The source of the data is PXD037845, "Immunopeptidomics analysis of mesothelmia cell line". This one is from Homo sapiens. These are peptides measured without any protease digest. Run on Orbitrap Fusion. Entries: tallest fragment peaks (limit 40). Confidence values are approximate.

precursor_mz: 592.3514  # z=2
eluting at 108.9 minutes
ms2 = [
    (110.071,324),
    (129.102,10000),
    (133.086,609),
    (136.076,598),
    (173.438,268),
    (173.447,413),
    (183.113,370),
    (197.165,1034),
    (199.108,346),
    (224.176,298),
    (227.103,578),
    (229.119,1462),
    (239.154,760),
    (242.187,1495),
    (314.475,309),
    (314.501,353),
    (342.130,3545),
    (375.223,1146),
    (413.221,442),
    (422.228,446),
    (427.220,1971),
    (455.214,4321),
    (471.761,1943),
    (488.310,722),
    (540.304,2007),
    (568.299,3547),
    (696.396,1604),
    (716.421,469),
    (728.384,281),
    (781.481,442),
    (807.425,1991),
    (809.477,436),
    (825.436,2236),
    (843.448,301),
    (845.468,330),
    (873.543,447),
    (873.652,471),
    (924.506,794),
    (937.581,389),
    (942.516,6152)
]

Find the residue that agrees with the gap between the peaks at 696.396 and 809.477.
A difference of 113.081 is observed; it matches leucine or isoleucine (L/I), residue mass 113.084.

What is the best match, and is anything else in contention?
KIPEDILKEV
Est. probability: 0.99

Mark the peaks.
375.22 y3+
488.31 y4+
716.42 y6+
845.47 y7+
942.52 y8+
471.76 y8++
242.19 b2+
696.40 b6+
809.48 b7+
937.58 b8+
229.12 y2-H2O+
924.51 y8-H2O+
224.18 b2-H2O+
781.48 a7+
342.13 int. PED
455.21 int. IPED
568.30 int. PEDIL

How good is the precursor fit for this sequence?
Against the calculated m/z of 592.3503, the error is +1.9 ppm.

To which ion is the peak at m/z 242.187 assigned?
m/z 242.187 represents b2+, namely the first 2 residues (KI), charge 1+.

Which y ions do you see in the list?
y3, y4, y6, y7 and y8.